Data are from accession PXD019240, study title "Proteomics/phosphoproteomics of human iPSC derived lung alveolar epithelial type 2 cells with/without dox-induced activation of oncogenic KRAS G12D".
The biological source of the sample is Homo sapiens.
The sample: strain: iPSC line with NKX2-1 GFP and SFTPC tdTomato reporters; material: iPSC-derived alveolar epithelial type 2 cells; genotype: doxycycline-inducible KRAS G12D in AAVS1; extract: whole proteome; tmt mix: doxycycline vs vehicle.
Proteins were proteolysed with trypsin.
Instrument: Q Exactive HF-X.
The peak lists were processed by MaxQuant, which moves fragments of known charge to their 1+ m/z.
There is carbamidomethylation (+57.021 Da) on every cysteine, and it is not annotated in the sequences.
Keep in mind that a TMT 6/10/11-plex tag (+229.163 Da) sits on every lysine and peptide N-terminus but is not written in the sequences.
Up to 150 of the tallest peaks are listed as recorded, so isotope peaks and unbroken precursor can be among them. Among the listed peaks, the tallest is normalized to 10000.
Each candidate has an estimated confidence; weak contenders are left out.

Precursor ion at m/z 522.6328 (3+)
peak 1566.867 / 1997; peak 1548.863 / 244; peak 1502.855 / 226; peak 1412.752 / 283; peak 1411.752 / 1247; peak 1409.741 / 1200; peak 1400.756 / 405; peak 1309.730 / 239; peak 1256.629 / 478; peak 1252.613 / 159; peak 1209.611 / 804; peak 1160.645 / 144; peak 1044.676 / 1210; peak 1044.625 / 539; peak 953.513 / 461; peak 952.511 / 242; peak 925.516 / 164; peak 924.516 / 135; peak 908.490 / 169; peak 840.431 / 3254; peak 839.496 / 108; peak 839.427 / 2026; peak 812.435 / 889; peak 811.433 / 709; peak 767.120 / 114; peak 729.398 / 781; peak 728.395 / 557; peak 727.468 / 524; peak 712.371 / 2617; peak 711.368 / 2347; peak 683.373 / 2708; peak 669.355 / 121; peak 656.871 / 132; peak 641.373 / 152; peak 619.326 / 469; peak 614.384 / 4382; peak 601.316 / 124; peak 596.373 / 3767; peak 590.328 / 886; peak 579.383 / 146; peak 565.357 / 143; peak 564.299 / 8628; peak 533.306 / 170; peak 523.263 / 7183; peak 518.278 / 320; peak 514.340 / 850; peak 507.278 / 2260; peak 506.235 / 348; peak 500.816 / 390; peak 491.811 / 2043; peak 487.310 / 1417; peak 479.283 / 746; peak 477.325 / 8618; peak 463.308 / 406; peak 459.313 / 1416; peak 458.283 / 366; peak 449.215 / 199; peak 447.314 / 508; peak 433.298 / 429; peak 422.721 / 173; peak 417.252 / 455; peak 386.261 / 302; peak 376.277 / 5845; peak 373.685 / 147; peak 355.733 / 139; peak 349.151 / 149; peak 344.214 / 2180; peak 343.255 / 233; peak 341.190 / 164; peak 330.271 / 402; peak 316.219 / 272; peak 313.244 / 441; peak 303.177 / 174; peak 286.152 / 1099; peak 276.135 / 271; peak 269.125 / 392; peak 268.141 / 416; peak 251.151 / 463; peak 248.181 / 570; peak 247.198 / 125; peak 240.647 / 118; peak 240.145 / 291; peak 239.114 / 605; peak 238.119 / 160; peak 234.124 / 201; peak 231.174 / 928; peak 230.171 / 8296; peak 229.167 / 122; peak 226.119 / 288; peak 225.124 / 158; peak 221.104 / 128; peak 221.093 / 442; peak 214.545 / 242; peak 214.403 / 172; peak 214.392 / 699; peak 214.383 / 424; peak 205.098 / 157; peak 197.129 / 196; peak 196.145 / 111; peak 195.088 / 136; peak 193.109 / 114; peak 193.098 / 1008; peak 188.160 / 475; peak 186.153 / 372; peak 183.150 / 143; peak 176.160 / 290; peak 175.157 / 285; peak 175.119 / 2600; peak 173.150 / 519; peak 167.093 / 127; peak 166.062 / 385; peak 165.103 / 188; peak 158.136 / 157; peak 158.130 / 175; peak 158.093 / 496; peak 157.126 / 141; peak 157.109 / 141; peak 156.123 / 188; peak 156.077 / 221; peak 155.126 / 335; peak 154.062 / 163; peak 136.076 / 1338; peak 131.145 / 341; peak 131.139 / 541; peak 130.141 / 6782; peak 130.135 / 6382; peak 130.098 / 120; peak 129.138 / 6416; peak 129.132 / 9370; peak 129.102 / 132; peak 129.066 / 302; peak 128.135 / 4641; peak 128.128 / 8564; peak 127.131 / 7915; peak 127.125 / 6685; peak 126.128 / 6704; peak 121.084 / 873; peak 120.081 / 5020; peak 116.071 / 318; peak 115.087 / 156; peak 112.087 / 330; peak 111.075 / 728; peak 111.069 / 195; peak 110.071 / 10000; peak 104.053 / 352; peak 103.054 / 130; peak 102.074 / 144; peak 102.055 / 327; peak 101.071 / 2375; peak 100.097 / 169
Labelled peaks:
110.071  imm(H)
129.132  tag reporter
564.299  b3
477.325  y2
128.128  tag reporter
230.171  whole tag
127.131  tag reporter
130.141  tag reporter
126.128  tag reporter
127.125  tag reporter
129.138  tag reporter
130.135  tag reporter
376.277  y1
120.081  imm(F)
128.135  tag reporter
614.384  y3
596.373  y3-H2O
683.373  a4
101.071  imm(Q)
711.368  b4
507.278  b2
344.214  b1
839.427  b5
459.313  y2-H2O
136.076  imm(Y)
193.098  int YG-CO
231.174  whole tag iso1
121.084  imm(F) iso1
479.283  a2
111.075  imm(H) iso1
811.433  a5
239.114  int HT
131.139  tag reporter
727.468  y4
251.151  int IH
221.093  int YG
131.145  tag reporter
316.219  a1
276.135  int FQ
952.511  b6
205.098  int GF
102.074  imm(Q) iso1
924.516  a6
221.104  int HT-H2O
Call: NYGFQIHTK [secure, 99%]
Precursor error: -0.1 ppm | Matched intensity: 73% | Bonds covered: 8 of 8 | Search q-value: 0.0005 | Order taken from the database: none